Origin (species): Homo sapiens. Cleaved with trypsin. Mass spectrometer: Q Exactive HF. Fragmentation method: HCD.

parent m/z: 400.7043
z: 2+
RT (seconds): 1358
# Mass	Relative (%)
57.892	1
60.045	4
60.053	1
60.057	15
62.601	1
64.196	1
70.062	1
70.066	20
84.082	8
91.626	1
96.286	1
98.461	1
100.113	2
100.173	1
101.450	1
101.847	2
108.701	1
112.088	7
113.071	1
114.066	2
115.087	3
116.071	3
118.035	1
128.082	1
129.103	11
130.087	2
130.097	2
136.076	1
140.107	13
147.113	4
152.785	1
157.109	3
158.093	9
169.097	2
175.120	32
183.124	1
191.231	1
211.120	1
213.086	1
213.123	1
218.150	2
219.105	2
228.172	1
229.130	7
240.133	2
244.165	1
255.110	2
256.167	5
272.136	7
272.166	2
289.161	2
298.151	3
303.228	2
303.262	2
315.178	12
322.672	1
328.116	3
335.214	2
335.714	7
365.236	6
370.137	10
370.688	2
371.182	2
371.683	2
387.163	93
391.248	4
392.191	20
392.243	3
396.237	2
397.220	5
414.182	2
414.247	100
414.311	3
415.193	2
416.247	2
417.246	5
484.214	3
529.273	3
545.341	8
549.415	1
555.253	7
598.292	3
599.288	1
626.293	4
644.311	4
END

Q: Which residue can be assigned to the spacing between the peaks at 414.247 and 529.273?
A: Peak-to-peak difference 115.026; matches aspartate (D), residue mass 115.027.

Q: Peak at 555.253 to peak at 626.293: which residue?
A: The residue mass of alanine (A) is 71.037, which matches the gap of 71.040.

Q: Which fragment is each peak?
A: 70.066 is imm P, 112.088 is imm R-NH3, 157.109 is y1-H2O, 158.093 is y1-NH3, 169.097 is int(PA), 175.120 is y1, 213.086 is int(DP), 229.130 is y2-NH3, 240.133 is int(PAA), 255.110 is b2-NH3, 272.136 is b2, 328.116 is int(DDP), 370.137 is b3-NH3, 387.163 is b3, 392.191 is precursor-NH3²⁺, 396.237 is y4-H2O, 397.220 is y4-NH3, 414.247 is y4, 484.214 is b4, 529.273 is y5, 555.253 is b5, 598.292 is a6, 626.293 is b6

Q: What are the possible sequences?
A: {"RDDPAAR": 0.99}